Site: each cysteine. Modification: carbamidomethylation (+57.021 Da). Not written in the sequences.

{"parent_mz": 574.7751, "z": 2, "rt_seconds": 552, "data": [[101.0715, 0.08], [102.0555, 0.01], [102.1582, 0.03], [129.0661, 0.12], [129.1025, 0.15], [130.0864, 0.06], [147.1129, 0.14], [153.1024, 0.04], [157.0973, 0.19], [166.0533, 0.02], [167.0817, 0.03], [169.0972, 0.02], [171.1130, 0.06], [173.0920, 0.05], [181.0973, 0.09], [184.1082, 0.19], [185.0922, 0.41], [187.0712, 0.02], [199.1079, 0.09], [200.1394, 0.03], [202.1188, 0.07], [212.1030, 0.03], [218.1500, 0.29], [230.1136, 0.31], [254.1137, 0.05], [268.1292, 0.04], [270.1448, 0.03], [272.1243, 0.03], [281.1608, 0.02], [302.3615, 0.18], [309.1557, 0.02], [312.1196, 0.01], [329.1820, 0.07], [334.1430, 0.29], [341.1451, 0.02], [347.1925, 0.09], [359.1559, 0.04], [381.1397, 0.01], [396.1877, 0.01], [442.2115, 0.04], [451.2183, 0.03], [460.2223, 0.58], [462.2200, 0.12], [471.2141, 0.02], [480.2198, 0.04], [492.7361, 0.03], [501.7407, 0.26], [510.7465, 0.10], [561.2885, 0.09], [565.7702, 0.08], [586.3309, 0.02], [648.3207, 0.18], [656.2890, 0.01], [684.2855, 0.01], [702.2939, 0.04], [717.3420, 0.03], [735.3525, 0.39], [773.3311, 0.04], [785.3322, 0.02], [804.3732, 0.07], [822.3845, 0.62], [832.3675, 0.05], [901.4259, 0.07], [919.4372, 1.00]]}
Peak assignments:
ion	m/z
y1 +K	147.1129
y2 +A	218.1500
y3 +E	347.1925
y4 +D	462.2200
y5 +V	561.2885
y6 +S	648.3207
y7 +S	735.3525
y8 +S	822.3845
y9 +P	919.4372
y9^2	460.2223
y10^2 +T	510.7465
b2 +GA	129.0661
b3 +T	230.1136
y1-H2O	129.1025
y1-NH3	130.0864
y2-H2O	200.1394
y3-H2O	329.1820
y7-H2O	717.3420
y8-H2O	804.3732
y9-H2O	901.4259
y9-H2O^2	451.2183
y10-H2O^2	501.7407
b3-H2O	212.1030
b4-H2O	309.1557
b5-H2O	396.1877
a2	101.0715
a3	202.1188
precursor-H2O^2	565.7702
internal PS-CO	157.0973
internal PS-H2O	167.0817
internal TP-CO	171.1130
internal AT	173.0920
internal TP-H2O	181.0973
internal PS	185.0922
internal TP	199.1079
internal PSS-H2O	254.1137
internal ATP	270.1448
internal PSS	272.1243
internal PSSS	359.1559
Imm-E	102.0555
Match: GATPSSSVDEAK (confidence 99%)
Molecular formula: C46H77N13O21
Monoisotopic mass: 1147.5357 Da
Bonds covered: 10 of 11
Precursor neutral mass: 1147.536 Da
Order taken from the database: G1-A2

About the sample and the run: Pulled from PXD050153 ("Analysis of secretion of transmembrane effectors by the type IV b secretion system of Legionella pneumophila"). Sample: Legionella pneumophila. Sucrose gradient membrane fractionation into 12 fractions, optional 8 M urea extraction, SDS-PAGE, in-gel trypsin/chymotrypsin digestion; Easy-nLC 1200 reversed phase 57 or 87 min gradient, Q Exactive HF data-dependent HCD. Proteins were cut into peptides with trypsin. Fragmented using HCD.